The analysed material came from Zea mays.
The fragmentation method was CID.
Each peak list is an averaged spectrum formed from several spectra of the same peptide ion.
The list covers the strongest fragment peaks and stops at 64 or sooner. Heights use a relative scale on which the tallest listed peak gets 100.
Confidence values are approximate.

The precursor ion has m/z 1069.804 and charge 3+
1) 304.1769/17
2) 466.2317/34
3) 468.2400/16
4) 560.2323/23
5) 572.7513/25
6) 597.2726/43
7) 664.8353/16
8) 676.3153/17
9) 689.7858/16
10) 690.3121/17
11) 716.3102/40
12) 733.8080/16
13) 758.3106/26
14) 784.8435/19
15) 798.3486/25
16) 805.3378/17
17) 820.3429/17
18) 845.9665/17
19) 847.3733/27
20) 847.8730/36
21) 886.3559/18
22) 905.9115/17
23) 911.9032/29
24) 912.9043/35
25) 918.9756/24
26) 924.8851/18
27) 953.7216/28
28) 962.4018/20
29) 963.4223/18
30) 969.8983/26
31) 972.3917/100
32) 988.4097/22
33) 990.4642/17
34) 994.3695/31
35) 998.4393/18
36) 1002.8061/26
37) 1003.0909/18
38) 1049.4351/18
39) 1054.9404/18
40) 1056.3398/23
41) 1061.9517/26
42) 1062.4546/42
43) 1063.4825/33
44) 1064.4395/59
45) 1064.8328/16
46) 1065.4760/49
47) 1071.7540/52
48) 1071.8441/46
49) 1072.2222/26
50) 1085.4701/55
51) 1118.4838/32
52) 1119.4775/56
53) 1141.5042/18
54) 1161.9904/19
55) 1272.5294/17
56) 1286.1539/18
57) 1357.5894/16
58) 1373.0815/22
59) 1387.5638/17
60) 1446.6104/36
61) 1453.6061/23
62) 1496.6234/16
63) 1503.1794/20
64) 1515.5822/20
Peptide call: MALPPC[Carbamidomethyl]HMFAQFYVENGELSC[Carbamidomethyl]QMYQR (good, 90%)
PTMs: carbamidomethylation on C6 and carbamidomethylation on C21
Calculated mass: 3206.3905 Da
Explained intensity: 36%
From protein: Bifunctional dihydrofolate reductase-thymidylate synthase (DRTS, O81395)
Residues: 398-423
Protein's organism: Zea mays
Order not fixed by the main ion series: M1-A2, P4-F9, A10-Q11, Y13-V14, N16-E18, C21-Q22, Y24-R26
Marked peaks:
466.2317,y3
597.2726,y4
716.3102,b12^2
798.3486,y13-H2O^2
847.3733,b14^2
847.8730,b14^2+i
911.9032,b15^2
962.4018,y15^2
972.3917,y7
988.4097,b17-H2O^2
1061.9517,b18^2
1062.4546,b18^2+i
1085.4701,b9
1118.4838,b19^2
1161.9904,b20^2
1446.6104,y23^2
1496.6234,y12-H2O
1503.1794,y24^2